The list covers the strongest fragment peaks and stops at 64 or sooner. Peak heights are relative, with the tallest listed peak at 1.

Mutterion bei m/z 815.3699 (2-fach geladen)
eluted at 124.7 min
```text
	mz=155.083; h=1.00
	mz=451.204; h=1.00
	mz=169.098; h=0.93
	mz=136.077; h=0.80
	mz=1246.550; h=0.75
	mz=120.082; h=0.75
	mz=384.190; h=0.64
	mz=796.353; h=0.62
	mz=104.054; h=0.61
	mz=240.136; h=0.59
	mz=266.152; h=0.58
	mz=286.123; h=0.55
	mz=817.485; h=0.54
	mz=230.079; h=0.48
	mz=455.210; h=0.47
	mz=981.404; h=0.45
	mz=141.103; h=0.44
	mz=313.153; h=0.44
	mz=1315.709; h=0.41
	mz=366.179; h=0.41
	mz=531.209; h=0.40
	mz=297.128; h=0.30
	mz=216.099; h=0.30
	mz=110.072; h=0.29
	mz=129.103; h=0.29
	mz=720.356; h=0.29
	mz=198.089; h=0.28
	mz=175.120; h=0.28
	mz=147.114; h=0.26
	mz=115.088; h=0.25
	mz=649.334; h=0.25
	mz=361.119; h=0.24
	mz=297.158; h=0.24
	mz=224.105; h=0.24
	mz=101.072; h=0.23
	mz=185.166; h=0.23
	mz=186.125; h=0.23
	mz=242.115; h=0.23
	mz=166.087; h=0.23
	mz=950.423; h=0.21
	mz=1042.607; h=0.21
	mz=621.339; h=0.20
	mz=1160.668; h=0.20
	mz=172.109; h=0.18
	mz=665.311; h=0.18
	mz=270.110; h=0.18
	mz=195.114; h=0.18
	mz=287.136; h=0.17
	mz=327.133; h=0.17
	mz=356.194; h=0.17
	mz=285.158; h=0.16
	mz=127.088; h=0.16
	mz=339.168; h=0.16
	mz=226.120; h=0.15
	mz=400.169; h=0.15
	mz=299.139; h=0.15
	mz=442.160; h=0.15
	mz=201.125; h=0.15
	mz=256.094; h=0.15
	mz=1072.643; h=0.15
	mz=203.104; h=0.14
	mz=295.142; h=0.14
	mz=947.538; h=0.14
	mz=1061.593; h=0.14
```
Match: GSPAAPPAPGMGGMPGMF, 0.90
Chemical formula: C71H108N18O20S3 | Calculated mass: 1628.7149 Da | Error: +6.3 ppm | Share of listed intensity explained: 43% | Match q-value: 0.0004 | Organism: Candida albicans | Order not shown by the fragments: G1-P3, P6-A8, P9-M14, P15-G16
Assigned peaks: y4 at 451.204, y13 at 1246.550, imm. F at 120.082, b5 at 384.190, imm. M at 104.054, PAA internal at 240.136, APP internal at 266.152, PGM internal at 286.123, y10 at 981.404, b4 at 313.153, b5-H2O at 366.179, PGMGGM internal at 531.209, y2 at 297.128, b8 at 649.334, b3-H2O at 224.105, b3 at 242.115, y1 at 166.087, a8 at 621.339, a5 at 356.194, a4 at 285.158, APG internal at 226.120, PGMGG internal at 400.169, b4-H2O at 295.142

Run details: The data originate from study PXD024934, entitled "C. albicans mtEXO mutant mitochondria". Material from Candida albicans was analysed. The sample: material: isolated mitochondria; extract: FASP trypsin digest. Proteins were subjected to digestion with trypsin. Mass spectrometer: LTQ Orbitrap Elite. Fragmentation method: HCD.